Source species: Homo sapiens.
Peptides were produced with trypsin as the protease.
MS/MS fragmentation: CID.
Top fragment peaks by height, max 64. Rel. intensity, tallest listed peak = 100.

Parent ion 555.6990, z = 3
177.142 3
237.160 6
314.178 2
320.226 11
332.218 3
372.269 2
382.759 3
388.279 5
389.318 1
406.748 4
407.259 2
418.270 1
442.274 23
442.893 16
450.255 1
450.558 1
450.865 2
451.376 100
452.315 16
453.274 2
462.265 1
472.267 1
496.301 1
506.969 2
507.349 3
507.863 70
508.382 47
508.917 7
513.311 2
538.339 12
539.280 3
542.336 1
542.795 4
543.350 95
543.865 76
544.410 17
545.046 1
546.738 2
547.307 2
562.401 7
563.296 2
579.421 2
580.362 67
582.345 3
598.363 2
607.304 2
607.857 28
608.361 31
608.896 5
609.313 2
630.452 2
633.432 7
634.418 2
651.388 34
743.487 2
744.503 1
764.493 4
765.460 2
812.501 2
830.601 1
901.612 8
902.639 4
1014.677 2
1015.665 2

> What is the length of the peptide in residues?
Length: 10 residues.

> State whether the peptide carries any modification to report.
Yes. Modification list: a TMTpro tag on the N-terminus and a TMTpro tag on K10.

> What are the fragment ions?
382.759: y4 2+, 418.270: y5 2+, 453.274: y6-NH3 2+, 580.362: y2, 630.452: b3, 651.388: y3, 764.493: y4, 830.601: b5, 901.612: b6, 1014.677: b7, 1015.665: b7 M+1

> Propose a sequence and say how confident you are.
[TMTpro]-LLVLSALAEK[TMTpro] (confidence 0.99)

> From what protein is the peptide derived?
tRNA (guanosine(18)-2'-O)-methyltransferase TARBP1 (TARBP1, Q13395), residues 230 to 239.

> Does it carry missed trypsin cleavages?
There are none.

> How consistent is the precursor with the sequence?
Taking 555.6984 as the calculated m/z, the error equals +1.1 ppm.

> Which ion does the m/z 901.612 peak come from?
The ion b6 accounts for m/z 901.612: the first 6 residues (LLVLSA), charge 1+.